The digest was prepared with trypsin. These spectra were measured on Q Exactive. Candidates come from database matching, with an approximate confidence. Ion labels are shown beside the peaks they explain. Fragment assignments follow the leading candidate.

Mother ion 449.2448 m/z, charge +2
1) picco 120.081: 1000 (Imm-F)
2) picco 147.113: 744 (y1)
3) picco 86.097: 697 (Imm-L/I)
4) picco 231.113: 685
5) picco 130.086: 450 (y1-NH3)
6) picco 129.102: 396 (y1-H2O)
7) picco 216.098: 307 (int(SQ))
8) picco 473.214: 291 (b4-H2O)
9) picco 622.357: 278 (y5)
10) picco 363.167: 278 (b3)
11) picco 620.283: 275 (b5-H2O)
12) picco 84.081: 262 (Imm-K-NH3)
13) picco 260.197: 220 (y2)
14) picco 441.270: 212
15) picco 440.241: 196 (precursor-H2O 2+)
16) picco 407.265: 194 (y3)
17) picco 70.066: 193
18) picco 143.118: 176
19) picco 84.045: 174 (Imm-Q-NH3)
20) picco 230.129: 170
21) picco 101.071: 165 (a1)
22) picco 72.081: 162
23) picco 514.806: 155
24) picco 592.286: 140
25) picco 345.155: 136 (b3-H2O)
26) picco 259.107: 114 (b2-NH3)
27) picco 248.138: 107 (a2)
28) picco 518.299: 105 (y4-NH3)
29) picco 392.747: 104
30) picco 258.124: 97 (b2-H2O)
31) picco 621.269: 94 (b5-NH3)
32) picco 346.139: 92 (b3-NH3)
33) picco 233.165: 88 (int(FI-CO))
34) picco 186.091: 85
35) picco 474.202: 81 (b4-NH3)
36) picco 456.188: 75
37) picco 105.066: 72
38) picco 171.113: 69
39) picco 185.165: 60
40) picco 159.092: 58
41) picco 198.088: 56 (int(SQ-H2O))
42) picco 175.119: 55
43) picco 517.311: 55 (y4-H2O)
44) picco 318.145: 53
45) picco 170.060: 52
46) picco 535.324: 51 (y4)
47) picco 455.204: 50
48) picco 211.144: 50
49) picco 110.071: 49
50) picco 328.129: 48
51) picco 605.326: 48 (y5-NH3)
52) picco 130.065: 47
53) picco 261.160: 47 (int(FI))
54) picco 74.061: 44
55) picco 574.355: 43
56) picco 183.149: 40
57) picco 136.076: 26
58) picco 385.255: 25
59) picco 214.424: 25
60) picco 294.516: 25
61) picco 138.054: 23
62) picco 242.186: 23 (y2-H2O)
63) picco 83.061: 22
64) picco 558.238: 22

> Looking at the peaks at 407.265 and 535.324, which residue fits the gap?
They sit 128.059 apart, and that matches glutamine (Q) (residue mass 128.059).

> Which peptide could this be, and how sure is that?
  QFSQFIK 99%

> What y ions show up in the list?
y1, y2, y3, y4 and y5.

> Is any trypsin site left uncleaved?
Count: 0.

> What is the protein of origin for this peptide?
Large ribosomal subunit protein uL18 (DPMN_151457, A0A9D4J6Z2), residues 222 to 228.